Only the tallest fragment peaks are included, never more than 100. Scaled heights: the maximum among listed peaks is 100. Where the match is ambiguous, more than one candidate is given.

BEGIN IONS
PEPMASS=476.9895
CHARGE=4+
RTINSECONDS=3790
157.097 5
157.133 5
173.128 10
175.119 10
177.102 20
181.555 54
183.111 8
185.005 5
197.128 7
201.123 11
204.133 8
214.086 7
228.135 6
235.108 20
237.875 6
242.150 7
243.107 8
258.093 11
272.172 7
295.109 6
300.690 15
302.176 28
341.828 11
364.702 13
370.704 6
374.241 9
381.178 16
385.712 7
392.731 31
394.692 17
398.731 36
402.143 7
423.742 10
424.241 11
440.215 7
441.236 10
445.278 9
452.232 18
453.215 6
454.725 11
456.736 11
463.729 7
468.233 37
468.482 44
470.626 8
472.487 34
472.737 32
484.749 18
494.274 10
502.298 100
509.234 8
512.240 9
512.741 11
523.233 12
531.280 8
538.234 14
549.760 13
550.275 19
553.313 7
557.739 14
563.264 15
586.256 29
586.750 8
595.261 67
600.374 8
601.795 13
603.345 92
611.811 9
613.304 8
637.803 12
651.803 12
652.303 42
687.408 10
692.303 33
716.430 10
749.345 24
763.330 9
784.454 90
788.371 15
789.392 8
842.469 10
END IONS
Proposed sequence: KDIHFM(+15.99)PC(+57.02)SGLTGANLK
Match probability: 65%
Competing matches: KDIHFM(+15.99)PC(+57.02)SGLTGANIK 35%
Mass alone cannot separate the I and L versions.
Precursor neutral mass: 1903.929 Da
Assignments for the leading candidate:
mz,ion
243.11,int. GAN
302.18,y6(2+)
374.24,y3
394.69,b6(2+)
402.14,int. PC(+57.02)SG
445.28,y4
472.49,parent-18(4+)
472.74,parent-17(4+)
494.27,b4
502.30,y5
523.23,b8(2+)
557.74,b9-18(2+)
586.26,b10-18(2+)
586.75,b10-17(2+)
595.26,b10(2+)
603.35,y6
651.80,b11(2+)
716.43,y7
788.37,b6
842.47,y9-18

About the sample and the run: The sample is from Mus musculus. Experimental condition: strain: immortalized bone-marrow-derived macrophages (iBMDM); material: cells; genotype: wild type; treatment: Pam3CSK4 priming then transfected Kdo2-lipid A (double stimulation); time: 6 h priming then 24 h transfection. The sample was digested using trypsin. MS instrument: LTQ Orbitrap Elite | fragmentation: HCD.